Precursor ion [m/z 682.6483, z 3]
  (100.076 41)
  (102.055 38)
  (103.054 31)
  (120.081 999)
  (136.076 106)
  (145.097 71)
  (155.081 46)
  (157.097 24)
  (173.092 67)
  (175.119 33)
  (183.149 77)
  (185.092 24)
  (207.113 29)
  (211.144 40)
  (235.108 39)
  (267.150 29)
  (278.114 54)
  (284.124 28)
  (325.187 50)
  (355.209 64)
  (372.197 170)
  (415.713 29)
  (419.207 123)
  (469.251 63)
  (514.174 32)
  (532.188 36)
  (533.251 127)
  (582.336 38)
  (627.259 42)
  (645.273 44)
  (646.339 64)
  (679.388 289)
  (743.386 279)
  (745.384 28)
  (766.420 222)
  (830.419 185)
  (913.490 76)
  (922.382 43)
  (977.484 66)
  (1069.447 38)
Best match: ATEN(+0.98)DIYNFFSPLNPM(+15.99)R - fairly confident
Mods: deamidation on N4 and oxidation on M16 | Calculated monoisotopic mass: 2044.9200 Da | Precursor error: +1.5 ppm | Cleavages seen: 11 of 16 | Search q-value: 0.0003 | Taxon: Mus musculus | Neutral mass: 2044.923 Da | Residues the ladder does not order: A1-T2, E3-D5, Y7-N8, P15-M16
Fragment matches: 175.119 -> y1+, 419.207 -> y3+, 533.251 -> y4+, 646.339 -> y5+, 743.386 -> y6+, 372.197 -> y6++, 830.419 -> y7+, 415.713 -> y7++, 977.484 -> y8+, 173.092 -> b2+, 532.188 -> b5+, 645.273 -> b6+, 922.382 -> b8+, 1069.447 -> b9+, 355.209 -> y3-CH4SO+, 469.251 -> y4-CH4SO+, 582.336 -> y5-CH4SO+, 679.388 -> y6-CH4SO+, 766.420 -> y7-CH4SO+, 913.490 -> y8-CH4SO+, 155.081 -> b2-H2O+, 284.124 -> b3-H2O+, 514.174 -> b5-H2O+, 627.259 -> b6-H2O+, 145.097 -> a2+, 157.097 -> int SP-CO, 183.149 -> int PL-CO, 185.092 -> int SP, 207.113 -> int FS-CO, 211.144 -> int PL, 235.108 -> int FS, 278.114 -> int YN, 325.187 -> int PLN, 102.055 -> Imm-E, 120.081 -> Imm-F, 136.076 -> Imm-Y

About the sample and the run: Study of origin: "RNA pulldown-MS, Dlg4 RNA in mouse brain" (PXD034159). The origin of the sample is Mus musculus. Sample conditions: material: brain lysate; extract: RNA pulldown eluate (biotin elution). Proteins were subjected to digestion with trypsin. The experiment used Q Exactive HF as its mass spectrometer.